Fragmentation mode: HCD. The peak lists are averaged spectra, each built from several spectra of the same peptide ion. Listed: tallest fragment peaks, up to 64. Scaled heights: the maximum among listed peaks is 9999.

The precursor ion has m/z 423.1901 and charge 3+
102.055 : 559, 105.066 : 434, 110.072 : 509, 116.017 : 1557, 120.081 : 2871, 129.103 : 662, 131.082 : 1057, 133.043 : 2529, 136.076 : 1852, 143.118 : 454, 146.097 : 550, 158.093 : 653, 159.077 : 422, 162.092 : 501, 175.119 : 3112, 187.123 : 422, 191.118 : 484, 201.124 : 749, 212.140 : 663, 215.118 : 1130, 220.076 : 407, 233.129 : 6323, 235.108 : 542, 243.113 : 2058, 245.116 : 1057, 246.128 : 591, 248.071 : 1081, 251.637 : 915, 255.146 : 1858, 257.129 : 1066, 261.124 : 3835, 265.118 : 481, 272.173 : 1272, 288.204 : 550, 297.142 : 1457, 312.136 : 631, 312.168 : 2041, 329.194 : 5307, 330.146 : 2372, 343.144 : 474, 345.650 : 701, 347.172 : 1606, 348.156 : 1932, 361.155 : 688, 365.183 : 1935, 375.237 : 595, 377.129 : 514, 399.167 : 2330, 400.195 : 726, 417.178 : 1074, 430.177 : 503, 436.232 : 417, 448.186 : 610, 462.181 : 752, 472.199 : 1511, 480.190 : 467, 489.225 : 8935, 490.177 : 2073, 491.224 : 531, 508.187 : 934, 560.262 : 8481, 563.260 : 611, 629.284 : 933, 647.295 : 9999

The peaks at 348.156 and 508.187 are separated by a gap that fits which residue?
Gap of 160.031 observed, consistent with residue mass 160.031 for cysteine (C) with carbamidomethylation.

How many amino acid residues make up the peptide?
It has 11 residues.

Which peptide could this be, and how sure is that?
[Acetyl]-AFSC[Carbamidomethyl]ISAC[Carbamidomethyl]GPR
Assignment confidence: 0.99
Could also be: none in contention

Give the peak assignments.
647.295: y6+ | 489.225: y4+ | 560.262: y5+ | 233.129: a2+ | 329.194: y3+ | 261.124: b2+ | 175.119: y1+ | 120.081: imm(F) | 133.043: imm(C(cam)) | 330.146: b3-H2O+ | 490.177: b4-H2O+ | 243.113: b2-H2O+ | 312.168: y3-NH3+ | 348.156: b3+ | 255.146: y2-NH3+ | 472.199: y4-NH3+ | 272.173: y2+ | 248.071: SC[Carbamidomethyl] internal | 131.082: SA-CO internal | 245.116: y4++ | 508.187: b4+ | 629.284: y6-H2O+ | 201.124: IS internal | 361.155: SC[Carbamidomethyl]I internal | 158.093: y1-NH3+ | 448.186: SC[Carbamidomethyl]IS internal | 235.108: FS internal | 343.144: SC[Carbamidomethyl]I-H2O internal | 480.190: a4+ | 159.077: SA internal | 220.076: SC[Carbamidomethyl]-CO internal

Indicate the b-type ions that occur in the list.
b2, b3 and b4.

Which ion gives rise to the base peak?
It is y6+ at m/z 647.295: the last 6 residues (SACGPR), charge 1+.